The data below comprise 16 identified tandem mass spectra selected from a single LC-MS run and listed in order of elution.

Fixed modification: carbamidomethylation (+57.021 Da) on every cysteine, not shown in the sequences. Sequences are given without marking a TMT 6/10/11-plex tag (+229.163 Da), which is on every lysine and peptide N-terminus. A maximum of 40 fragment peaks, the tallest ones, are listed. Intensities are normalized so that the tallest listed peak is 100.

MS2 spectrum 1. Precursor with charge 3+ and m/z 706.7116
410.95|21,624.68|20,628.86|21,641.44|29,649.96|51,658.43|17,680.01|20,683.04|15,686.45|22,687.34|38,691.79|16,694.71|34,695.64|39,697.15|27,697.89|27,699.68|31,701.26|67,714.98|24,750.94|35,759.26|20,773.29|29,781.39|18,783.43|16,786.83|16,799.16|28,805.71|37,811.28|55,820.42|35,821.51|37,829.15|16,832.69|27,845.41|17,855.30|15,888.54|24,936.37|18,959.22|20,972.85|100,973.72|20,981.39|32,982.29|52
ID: LNSWFQHRPPGAPPER [90%]
Modifications: only the fixed ones; Theoretical neutral mass: 2117.1122 Da; Taxon: Homo sapiens
Marked peaks: 410.95: y(8)^2+, 649.96: b(8)^2+, 694.71: y(12)^2+, 811.28: b(12)^2+, 820.42: y(8), 888.54: y(15)^2+, 972.85: b(15)^2+

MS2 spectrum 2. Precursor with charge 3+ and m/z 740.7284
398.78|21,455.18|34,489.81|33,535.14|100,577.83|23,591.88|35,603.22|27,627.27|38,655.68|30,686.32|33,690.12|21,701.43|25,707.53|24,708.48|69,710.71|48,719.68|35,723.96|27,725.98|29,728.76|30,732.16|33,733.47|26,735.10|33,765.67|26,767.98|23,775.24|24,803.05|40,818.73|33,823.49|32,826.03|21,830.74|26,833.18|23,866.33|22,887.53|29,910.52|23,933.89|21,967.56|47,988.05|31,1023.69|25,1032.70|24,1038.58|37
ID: INMAHLCIAGSHAVNGVAR [99%]
Modifications: only the fixed ones; Theoretical neutral mass: 2219.1619 Da
Marked peaks: 398.78: b(5)^2+, 591.88: b(8)^2+, 627.27: b(9)^2+, 686.32: y(7), 735.10: p-H2O^3+, 767.98: b(12)^2+, 823.49: y(8), 910.52: y(9), 967.56: y(10), 988.05: b(17)^2+, 1023.69: b(18)^2+, 1038.58: y(11)

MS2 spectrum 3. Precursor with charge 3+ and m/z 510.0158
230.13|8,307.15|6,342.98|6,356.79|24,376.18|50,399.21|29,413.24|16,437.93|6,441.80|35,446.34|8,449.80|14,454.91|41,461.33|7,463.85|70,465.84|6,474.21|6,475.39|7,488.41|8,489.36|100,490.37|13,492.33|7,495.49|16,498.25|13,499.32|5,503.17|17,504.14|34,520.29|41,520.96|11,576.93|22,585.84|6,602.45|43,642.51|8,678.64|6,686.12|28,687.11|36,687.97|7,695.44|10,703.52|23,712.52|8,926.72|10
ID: RLVNITIIK [99%]
Modifications: only the fixed ones; Theoretical neutral mass: 1527.0278 Da; Taxon: Homo sapiens
Marked peaks: 356.79: b(4)^2+, 376.18: y(1), 413.24: b(5)^2+, 454.91: b(6)-H2O^2+, 463.85: b(6)^2+, 465.84: y(6)^2+, 489.36: y(2), 490.37: y(2) isotope, 504.14: p-H2O^3+, 520.29: b(7)^2+, 576.93: b(8)^2+, 602.45: y(3), 695.44: b(4)-NH3, 703.52: y(4), 712.52: b(4), 926.72: b(6)

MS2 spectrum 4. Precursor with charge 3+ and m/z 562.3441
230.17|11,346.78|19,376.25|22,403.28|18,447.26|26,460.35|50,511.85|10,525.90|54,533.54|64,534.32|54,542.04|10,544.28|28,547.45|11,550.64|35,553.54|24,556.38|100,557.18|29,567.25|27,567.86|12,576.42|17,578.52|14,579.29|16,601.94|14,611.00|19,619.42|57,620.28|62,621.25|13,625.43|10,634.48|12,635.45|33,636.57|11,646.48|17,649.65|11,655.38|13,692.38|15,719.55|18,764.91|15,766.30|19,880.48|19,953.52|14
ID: IVHILNMTSAK [99%]
Modifications: only the fixed ones; Theoretical neutral mass: 1684.0111 Da; Taxon: Homo sapiens
Marked peaks: 346.78: b(4)^2+, 376.25: y(1), 403.28: b(5)^2+, 447.26: y(2), 460.35: b(6)^2+, 525.90: b(7)^2+, 534.32: y(3), 556.38: p-H2O^3+, 567.25: b(8)-H2O^2+, 576.42: b(8)^2+, 579.29: b(3), 611.00: b(9)-H2O^2+, 620.28: b(9)^2+, 635.45: y(4), 636.57: y(4) isotope, 646.48: b(10)-H2O^2+, 655.38: b(10)^2+, 692.38: b(4), 766.30: y(5), 880.48: y(6)

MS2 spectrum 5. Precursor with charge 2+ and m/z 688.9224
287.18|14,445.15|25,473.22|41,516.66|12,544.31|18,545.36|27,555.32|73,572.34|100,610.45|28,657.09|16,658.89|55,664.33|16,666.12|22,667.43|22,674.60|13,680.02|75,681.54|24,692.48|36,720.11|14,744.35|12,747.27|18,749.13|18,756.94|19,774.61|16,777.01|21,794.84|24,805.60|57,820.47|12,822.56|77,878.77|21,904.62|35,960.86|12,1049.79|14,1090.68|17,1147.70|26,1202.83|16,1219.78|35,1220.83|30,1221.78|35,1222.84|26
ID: GWVIHPLGLR [99%]
Modifications: only the fixed ones; Theoretical neutral mass: 1375.8291 Da; Taxon: Homo sapiens
Marked peaks: 287.18: b(1), 473.22: b(2), 544.31: a(3), 555.32: y(5), 572.34: b(3), 667.43: b(4)-H2O, 680.02: p-H2O^2+, 692.48: y(6), 805.60: y(7), 822.56: b(5), 904.62: y(8), 1090.68: y(9), 1202.83: b(9)

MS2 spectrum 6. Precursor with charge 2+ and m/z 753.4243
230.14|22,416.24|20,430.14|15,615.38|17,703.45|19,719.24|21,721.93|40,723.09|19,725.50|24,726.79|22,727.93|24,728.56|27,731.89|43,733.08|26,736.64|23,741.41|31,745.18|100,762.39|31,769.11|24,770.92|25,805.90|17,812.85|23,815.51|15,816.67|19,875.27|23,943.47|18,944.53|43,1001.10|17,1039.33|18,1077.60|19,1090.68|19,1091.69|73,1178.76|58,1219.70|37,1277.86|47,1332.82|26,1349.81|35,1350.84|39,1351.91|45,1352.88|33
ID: WGQTLQFQLR [90%]
Modifications: only the fixed ones; Theoretical neutral mass: 1504.8353 Da; Taxon: Homo sapiens
Marked peaks: 416.24: y(3) or b(1), 815.51: b(5), 943.47: b(6), 1090.68: y(9) or b(7)

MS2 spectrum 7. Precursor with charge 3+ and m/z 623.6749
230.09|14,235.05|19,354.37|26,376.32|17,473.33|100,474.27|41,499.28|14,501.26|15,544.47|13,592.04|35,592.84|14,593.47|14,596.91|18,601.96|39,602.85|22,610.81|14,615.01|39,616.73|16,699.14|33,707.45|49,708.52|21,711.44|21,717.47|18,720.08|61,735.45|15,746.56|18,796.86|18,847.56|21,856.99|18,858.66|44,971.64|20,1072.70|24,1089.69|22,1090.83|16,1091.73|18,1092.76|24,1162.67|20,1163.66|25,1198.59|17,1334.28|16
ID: GIWMWCVPHPK [99%]
Modifications: only the fixed ones; Theoretical neutral mass: 1867.9995 Da
Marked peaks: 354.37: y(4)^2+, 376.32: y(1), 473.33: y(2), 474.27: y(2) isotope, 593.47: y(3)-NH3, 699.14: b(9)^2+, 707.45: y(4), 708.52: y(4) isotope, 717.47: b(4), 735.45: y(9)^2+, 1162.67: b(7)

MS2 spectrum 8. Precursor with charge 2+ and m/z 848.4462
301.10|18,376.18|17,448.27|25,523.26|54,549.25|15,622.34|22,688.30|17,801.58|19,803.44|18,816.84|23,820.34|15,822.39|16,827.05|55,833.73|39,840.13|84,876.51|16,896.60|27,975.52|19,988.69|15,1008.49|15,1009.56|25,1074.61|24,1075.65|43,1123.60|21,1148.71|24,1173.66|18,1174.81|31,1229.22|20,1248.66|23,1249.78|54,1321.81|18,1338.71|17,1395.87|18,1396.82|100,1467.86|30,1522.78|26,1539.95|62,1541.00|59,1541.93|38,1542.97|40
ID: AFTCWINSQLAR [90%]
Modifications: only the fixed ones; Theoretical neutral mass: 1694.8766 Da; Taxon: Homo sapiens
Marked peaks: 301.10: b(1), 448.27: b(2), 549.25: b(3), 688.30: y(6), 801.58: y(7), 1008.49: b(6), 1248.66: y(10), 1395.87: y(11)

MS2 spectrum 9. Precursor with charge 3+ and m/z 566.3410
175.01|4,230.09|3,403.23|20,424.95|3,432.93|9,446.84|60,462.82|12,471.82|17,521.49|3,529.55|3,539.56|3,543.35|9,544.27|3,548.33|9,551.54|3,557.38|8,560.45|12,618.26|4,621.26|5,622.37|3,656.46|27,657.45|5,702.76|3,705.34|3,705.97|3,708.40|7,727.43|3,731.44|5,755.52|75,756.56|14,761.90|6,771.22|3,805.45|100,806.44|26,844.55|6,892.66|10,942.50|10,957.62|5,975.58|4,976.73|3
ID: SLIIVHPSWFIR [99%]
Modifications: only the fixed ones; Theoretical neutral mass: 1696.0027 Da
Marked peaks: 175.01: y(1), 403.23: y(6)^2+, 446.84: b(6)^2+, 462.82: y(7)-H2O^2+, 471.82: y(7)^2+, 521.49: y(8)^2+, 543.35: b(3), 544.27: b(3) isotope, 560.45: p-H2O^3+, 621.26: y(4), 656.46: b(4), 657.45: b(4) isotope, 705.34: b(10)^2+, 708.40: y(5), 755.52: b(5), 756.56: b(5) isotope, 761.90: b(11)^2+, 805.45: y(6), 806.44: y(6) isotope, 892.66: b(6), 942.50: y(7)

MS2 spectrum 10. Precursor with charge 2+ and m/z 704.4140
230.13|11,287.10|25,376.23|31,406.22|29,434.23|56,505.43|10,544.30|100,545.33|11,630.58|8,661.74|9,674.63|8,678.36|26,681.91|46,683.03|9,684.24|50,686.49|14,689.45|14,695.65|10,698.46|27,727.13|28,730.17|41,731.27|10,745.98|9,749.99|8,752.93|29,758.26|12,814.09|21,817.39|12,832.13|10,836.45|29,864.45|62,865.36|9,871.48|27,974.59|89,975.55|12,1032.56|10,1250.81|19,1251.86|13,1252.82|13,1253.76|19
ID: GFPFWPAK [99%]
Modifications: only the fixed ones; Theoretical neutral mass: 1406.8116 Da; Taxon: Homo sapiens
Marked peaks: 287.10: b(1), 376.23: y(1), 406.22: a(2), 434.23: b(2), 544.30: y(3), 545.33: y(3) isotope, 678.36: b(4), 695.65: p-H2O^2+, 836.45: a(5), 864.45: b(5), 865.36: b(5) isotope, 974.59: y(6), 975.55: y(6) isotope, 1032.56: b(7)

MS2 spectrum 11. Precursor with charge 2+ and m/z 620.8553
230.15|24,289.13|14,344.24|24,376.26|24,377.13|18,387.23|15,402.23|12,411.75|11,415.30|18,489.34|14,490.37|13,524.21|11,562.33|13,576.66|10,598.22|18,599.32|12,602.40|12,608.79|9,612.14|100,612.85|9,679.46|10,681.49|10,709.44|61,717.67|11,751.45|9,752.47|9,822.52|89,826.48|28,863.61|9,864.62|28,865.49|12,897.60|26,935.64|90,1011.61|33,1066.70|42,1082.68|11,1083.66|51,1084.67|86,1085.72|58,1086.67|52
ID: NAFFLLMR [99%]
Modifications: only the fixed ones; Theoretical neutral mass: 1239.7001 Da; Taxon: Homo sapiens
Marked peaks: 289.13: y(2)-NH3, 344.24: b(1), 387.23: a(2), 402.23: y(3)-NH3, 415.30: b(2), 562.33: b(3), 612.14: p-H2O^2+, 679.46: y(5), 709.44: b(4), 822.52: b(5), 826.48: y(6), 897.60: y(7), 935.64: b(6), 1066.70: b(7)

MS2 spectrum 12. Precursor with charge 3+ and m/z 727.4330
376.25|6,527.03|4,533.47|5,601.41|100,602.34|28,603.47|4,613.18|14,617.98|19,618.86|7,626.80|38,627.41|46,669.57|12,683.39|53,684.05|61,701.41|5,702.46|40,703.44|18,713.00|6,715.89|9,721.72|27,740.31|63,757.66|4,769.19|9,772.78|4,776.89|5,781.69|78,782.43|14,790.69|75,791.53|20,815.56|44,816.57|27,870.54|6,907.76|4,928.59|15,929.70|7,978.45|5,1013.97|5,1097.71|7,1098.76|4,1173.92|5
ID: WEVLIGSTHILTPQK [99%]
Modifications: only the fixed ones; Theoretical neutral mass: 2179.2771 Da; Taxon: Homo sapiens
Marked peaks: 376.25: y(1), 533.47: y(7)^2+, 601.41: y(3), 602.34: y(3) isotope, 617.98: b(9)-H2O^2+, 626.80: b(9)^2+, 683.39: b(10)^2+, 702.46: y(4), 703.44: y(4) isotope, 721.72: p-H2O^3+, 740.31: b(11)^2+, 757.66: b(4), 769.19: y(12)^2+, 781.69: b(12)-H2O^2+, 790.69: b(12)^2+, 815.56: y(5), 816.57: y(5) isotope, 870.54: b(5), 928.59: y(6), 929.70: y(6) isotope, 1097.71: b(8)-H2O, 1098.76: b(8)-H2O isotope

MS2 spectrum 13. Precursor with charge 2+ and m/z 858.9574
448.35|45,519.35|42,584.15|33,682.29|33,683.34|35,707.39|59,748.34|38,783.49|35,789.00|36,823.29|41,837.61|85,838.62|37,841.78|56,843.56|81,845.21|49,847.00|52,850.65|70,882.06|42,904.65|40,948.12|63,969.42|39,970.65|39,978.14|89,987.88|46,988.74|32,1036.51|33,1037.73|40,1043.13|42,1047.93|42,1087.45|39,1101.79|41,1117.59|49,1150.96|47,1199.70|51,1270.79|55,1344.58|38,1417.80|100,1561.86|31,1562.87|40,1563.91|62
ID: AFAYTWFNLQAR [90%]
Modifications: only the fixed ones; Theoretical neutral mass: 1715.8987 Da
Marked peaks: 448.35: b(2), 519.35: b(3), 682.29: b(4), 748.34: y(6), 783.49: b(5), 969.42: b(6)

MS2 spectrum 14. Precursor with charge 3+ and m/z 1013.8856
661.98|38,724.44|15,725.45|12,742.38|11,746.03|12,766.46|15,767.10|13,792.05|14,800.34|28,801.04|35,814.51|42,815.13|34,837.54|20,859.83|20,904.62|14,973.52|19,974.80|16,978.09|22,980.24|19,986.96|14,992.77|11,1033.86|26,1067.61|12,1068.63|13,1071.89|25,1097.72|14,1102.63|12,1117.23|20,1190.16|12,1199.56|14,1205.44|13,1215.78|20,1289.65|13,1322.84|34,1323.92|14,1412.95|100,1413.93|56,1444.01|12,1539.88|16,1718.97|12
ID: YAFLLHGYQPAHPTFPVEVLINAGR [90%]
Modifications: only the fixed ones; Theoretical neutral mass: 3038.6333 Da; Taxon: Homo sapiens
Marked peaks: 661.98: b(9)^2+, 724.44: b(4), 742.38: y(7), 746.03: b(11)^2+, 814.51: b(12)^2+, 837.54: b(5), 859.83: y(16)^2+ or y(23)^3+, 904.62: b(14)-H2O^2+, 974.80: b(6), 978.09: b(15)-H2O^2+, 986.96: b(15)^2+, 1033.86: y(19)^2+, 1067.61: y(10), 1190.16: b(19)-H2O^2+, 1199.56: b(19)^2+, 1322.84: b(9), 1323.92: b(9) isotope, 1412.95: y(13), 1413.93: y(13) isotope

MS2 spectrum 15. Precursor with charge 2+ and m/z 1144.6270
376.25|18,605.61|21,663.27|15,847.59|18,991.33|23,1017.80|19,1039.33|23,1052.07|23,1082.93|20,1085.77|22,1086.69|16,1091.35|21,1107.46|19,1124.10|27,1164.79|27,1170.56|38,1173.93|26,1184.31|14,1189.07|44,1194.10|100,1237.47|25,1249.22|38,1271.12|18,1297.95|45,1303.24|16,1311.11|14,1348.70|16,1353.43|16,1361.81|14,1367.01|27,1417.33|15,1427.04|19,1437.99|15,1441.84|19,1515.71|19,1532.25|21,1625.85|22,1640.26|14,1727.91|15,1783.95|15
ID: IFASQASGFSDALTGMVK [90%]
Modifications: only the fixed ones; Theoretical neutral mass: 2287.2288 Da; Taxon: Homo sapiens
Marked peaks: 376.25: y(1), 663.27: y(4), 847.59: b(6), 991.33: b(8), 1297.95: y(10), 1441.84: y(12), 1625.85: b(14), 1727.91: y(15)

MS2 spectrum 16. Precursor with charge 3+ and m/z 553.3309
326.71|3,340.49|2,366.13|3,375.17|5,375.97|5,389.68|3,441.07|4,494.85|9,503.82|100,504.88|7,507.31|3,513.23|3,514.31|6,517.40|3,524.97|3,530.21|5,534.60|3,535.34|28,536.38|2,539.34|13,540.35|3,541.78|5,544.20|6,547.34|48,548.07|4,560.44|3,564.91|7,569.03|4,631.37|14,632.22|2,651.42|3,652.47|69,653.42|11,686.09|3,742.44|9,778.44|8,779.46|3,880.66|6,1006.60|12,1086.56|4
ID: VPIIPMFTQNIR [90%]
Modifications: only the fixed ones; Theoretical neutral mass: 1656.9588 Da; Taxon: Homo sapiens
Marked peaks: 389.68: y(6)^2+, 494.85: y(8)-H2O^2+, 503.82: y(8)^2+, 514.31: b(7)^2+, 530.21: y(4), 539.34: b(3), 540.35: b(3) isotope, 547.34: p-H2O^3+, 560.44: y(9)^2+, 564.91: b(8)^2+, 631.37: y(5), 632.22: y(5) isotope, 652.47: b(4), 653.42: b(4) isotope, 686.09: b(10)^2+, 742.44: b(11)^2+, 778.44: y(6), 779.46: y(6) isotope, 880.66: b(6), 1006.60: y(8)

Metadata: The analysed material came from Homo sapiens. The protease used was trypsin. Acquisition details: instrument Orbitrap Fusion, fragmentation CID. Fragment tolerance: 0.5 m/z.